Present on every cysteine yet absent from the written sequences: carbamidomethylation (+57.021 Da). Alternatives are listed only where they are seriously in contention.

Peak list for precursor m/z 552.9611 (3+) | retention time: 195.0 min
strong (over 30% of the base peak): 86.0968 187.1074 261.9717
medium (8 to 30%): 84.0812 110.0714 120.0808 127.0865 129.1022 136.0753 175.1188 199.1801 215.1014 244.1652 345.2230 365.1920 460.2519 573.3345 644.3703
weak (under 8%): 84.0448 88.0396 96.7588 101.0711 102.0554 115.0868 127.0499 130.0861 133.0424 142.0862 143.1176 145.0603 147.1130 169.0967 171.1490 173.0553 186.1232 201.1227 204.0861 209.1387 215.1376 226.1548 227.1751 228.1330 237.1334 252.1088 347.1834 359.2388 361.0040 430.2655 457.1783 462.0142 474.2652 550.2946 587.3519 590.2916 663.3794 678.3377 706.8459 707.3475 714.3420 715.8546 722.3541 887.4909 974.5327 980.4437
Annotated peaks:
imm(Q-NH3): 84.0448
imm(L/I): 86.0968
imm(D): 88.0396
imm(Q): 101.0711
imm(H): 110.0714
imm(F): 120.0808
y1: 175.1188
a2: 199.1801
b2: 227.1751
y3: 359.2388
y4: 474.2652
y5: 587.3519
y12-H2O++: 678.3377
y13-H2O++: 706.8459
y13-NH3++: 707.3475
y13++: 715.8546
y8: 887.4909
y9: 974.5327
Possible identities:
#1 IIGFDHSATQIDLAR 99%
Error: -1.0 ppm | Share of listed intensity explained: 41% | Cleavages seen: 7 of 14 | Source protein: Methyltransferase type 11 domain-containing protein (TRIADDRAFT_60933, B3S9J7) | Location: 73-87 | Residues the ladder does not order: G3-H6, A8-Q10, L13-A14

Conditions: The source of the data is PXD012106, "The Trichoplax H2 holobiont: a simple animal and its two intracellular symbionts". The sample material stems from Trichoplax sp. H2. Conditions of this sample: material: whole animals. For digestion, trypsin was used. The instrument was Q Exactive, and the fragmentation method was HCD.